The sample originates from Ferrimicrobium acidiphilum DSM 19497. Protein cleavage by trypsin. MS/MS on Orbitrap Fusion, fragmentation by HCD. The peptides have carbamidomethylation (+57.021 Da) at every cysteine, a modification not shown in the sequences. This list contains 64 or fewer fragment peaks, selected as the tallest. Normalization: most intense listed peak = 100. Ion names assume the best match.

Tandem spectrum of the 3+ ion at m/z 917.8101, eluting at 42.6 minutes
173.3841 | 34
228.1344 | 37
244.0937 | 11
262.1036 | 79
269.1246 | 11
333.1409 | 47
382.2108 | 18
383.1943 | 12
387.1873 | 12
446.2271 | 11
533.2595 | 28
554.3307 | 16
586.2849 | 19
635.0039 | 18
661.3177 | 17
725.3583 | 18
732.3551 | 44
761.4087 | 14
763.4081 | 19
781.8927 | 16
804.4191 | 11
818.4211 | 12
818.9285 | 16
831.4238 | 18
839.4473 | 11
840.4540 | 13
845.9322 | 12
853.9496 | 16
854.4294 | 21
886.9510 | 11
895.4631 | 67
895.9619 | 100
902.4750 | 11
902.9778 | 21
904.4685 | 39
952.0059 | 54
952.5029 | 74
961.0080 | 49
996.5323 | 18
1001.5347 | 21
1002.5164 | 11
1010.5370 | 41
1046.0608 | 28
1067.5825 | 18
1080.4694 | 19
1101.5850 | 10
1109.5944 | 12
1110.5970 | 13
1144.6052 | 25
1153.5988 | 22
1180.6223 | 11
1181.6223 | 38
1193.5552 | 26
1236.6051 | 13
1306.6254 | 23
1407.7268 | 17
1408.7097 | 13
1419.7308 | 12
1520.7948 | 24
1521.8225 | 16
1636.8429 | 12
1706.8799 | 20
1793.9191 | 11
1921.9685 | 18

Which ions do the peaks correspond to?
y2 262.1036
y3 333.1409
y4 446.2271
y5 533.2595
y6 661.3177
y7 732.3551
y8 831.4238
b2 228.1344
b5 554.3307
b9 1067.5825
b10 1181.6223
b12 1407.7268
b13 1520.7948
b14^2 818.4211
b15 1706.8799
b15^2 853.9496
b16^2 904.4685
b17^2 961.0080
b18^2 1010.5370
b19^2 1046.0608
b21^2 1153.5988
y2-H2O 244.0937
b16-H2O^2 895.4631
b16-NH3^2 895.9619
b17-H2O^2 952.0059
b17-NH3^2 952.5029
b18-H2O^2 1001.5347
b20-NH3^2 1101.5850
b21-H2O^2 1144.6052
int. SIAD 387.1873
b14^2 iso1 818.9285

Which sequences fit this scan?
VQLNVEEVRNPELDATLVAQSIADQ (99%)

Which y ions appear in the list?
y2, y3, y4, y5, y6, y7 and y8.

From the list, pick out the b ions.
b2, b5, b9, b10, b12, b13, b14, b15, b16, b17, b18, b19 and b21.

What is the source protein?
Small ribosomal subunit protein uS3 (rpsC, A0A0D8FWT4), residues 99 to 123.

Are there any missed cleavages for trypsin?
The enzyme failed to cut after R9, giving a count of 1.